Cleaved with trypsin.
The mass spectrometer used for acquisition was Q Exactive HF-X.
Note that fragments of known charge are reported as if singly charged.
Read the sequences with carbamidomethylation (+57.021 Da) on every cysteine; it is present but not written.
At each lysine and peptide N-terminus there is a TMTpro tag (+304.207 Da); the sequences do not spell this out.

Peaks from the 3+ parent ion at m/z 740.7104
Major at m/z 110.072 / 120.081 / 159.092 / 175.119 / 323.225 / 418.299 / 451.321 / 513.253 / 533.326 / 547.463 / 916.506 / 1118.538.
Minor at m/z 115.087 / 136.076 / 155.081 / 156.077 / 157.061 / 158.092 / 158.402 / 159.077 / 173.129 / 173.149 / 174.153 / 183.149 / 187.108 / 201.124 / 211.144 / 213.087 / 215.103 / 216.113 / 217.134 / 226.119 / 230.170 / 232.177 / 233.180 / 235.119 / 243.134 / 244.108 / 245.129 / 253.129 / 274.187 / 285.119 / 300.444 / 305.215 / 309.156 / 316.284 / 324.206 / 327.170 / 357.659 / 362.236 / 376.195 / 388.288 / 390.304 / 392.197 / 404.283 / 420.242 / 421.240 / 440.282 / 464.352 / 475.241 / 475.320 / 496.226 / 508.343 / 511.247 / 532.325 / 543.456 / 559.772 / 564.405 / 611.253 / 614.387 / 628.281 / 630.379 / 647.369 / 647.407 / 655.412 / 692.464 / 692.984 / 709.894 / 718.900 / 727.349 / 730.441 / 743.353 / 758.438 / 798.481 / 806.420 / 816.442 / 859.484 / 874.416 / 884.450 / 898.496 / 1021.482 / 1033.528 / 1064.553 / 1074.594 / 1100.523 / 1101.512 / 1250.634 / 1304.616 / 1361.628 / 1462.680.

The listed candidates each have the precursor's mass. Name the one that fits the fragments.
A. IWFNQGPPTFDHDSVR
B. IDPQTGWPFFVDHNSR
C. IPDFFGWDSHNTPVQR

B (IDPQTGWPFFVDHNSR). Series b and y, matched ions: 3 for A, 19 for B and 3 for C.

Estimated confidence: 99%
Marked peaks: b2 = 533.326, immonium W = 159.092, y9 = 1118.538, immonium H = 110.072, y4 = 513.253, immonium F = 120.081, y1 = 175.119, b6 = 916.506, b1 = 418.299, tag ion = 305.215, y8 = 1021.482, int PF-CO = 217.134, y7 = 874.416, y6 = 727.349, int PQ = 226.119, int PF = 245.129, y5 = 628.281, b4 = 758.438, a1 = 390.304, b6-H2O = 898.496, y9++ = 559.772, y9-NH3 = 1101.512, int PFF = 392.197, a4 = 730.441, int GW-CO = 216.113, int PFFVDH = 743.353, b3 = 630.379, y3 = 376.195, int VD-CO = 187.108, y4-NH3 = 496.226, int DP = 213.087, b5 = 859.484, int GW = 244.108, y1-NH3 = 158.092, y8++ = 511.247, y5-NH3 = 611.253, y9-H2O = 1100.523, int TG = 159.077, int VD = 215.103, y11 = 1361.628, y12 = 1462.680, y10 = 1304.616